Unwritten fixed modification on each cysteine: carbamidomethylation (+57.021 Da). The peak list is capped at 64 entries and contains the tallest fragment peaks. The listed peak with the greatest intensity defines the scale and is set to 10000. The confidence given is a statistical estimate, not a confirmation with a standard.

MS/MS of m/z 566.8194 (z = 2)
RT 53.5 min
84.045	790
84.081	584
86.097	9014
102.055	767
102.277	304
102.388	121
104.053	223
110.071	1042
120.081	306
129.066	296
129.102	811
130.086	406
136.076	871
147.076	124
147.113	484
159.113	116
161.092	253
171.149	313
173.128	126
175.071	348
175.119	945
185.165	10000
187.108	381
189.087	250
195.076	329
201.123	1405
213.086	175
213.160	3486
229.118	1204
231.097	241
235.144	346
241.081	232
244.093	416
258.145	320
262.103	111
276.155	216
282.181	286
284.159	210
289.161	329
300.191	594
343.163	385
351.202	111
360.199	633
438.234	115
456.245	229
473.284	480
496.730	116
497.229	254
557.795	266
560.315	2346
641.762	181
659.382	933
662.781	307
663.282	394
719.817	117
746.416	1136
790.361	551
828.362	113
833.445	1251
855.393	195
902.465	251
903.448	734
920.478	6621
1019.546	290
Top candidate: LVSSSVSIANR
Certainty: 99%
Formula: C47H85N15O17 | Intensity explained: 75% | Cleavages seen: 10 of 10 | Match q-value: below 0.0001 | Order not shown by the fragments: none
Identified fragments:
y1	175.119
y2	289.161
y3	360.199
y4	473.284
y5	560.315
y6	659.382
y7	746.416
y8	833.445
y9	920.478
y10	1019.546
b2	213.160
b3	300.191
y9-H2O	902.465
y9-NH3	903.448
b3-H2O	282.181
b5-H2O	456.245
a2	185.165
internal-SS-CO	147.076
internal-VS-CO	159.113
internal-SI-CO	173.128
internal-SS	175.071
internal-VS	187.108
internal-SI	201.123
internal-SSS-H2O	244.093
internal-SSS	262.103
imm(L/I)	86.097

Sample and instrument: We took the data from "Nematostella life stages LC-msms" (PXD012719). The sample is from Nematostella vectensis. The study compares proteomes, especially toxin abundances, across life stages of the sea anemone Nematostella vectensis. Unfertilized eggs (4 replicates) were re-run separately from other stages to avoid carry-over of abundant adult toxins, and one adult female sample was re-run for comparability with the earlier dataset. Enzymatic digestion was performed using trypsin. How were the spectra acquired? On Q Exactive, using HCD.